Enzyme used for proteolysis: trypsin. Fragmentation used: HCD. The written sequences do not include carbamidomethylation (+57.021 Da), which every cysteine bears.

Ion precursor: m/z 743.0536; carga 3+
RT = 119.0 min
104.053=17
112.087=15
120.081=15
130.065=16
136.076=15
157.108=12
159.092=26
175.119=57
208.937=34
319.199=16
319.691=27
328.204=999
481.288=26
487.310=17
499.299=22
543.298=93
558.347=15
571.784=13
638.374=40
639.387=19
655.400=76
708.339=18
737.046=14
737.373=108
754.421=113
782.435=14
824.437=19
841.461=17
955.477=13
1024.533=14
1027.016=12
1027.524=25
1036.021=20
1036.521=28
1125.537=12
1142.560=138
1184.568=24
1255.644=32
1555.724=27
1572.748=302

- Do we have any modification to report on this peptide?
  Modifications to report: none.

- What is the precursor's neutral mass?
  It comes to 2226.139 Da, via (m/z − 1.00728) × 3.

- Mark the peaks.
  175.12 -> y1+ +R; 487.31 -> y4+ +GVR; 558.35 -> y5+ +A; 655.40 -> y6+ +P; 328.20 -> y6++; 841.46 -> y8+ +AD; 543.30 -> y10++ +LM; 737.37 -> y13++ +WSD; 1036.02 -> y18++; 754.42 -> b6+; 1027.52 -> b8+ +WS; 1142.56 -> b9+ +D; 571.78 -> b9++; 1255.64 -> b10+ +L; 1572.75 -> b13+ +MAD; 1027.02 -> b18++; 157.11 -> y1-H2O+; 638.37 -> y6-NH3+; 319.69 -> y6-NH3++; 824.44 -> y8-NH3+; 955.48 -> y9-NH3+; 1125.54 -> b9-NH3+; 1555.72 -> b13-NH3+; 737.05 -> p-H2O+++; 481.29 -> internal-PAGVR; 104.05 -> immonium M; 112.09 -> immonium R-NH3; 159.09 -> immonium W; 1036.52 -> y18++ iso1

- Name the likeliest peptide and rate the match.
  RILQQDWSDLMADPAGVRR, probability 0.99

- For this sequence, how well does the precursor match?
  The deviation from the calculated m/z of 743.0515 is +2.8 ppm.

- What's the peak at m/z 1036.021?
  m/z 1036.021 is labelled y18++, which refers to the last 18 residues (ILQQDWSDLMADPAGVRR), charge 2+.

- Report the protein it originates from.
  Envoplakin-like protein (EVPLL, A8MZ36), residues 203 to 221 (other genes whose proteins hold it: 1).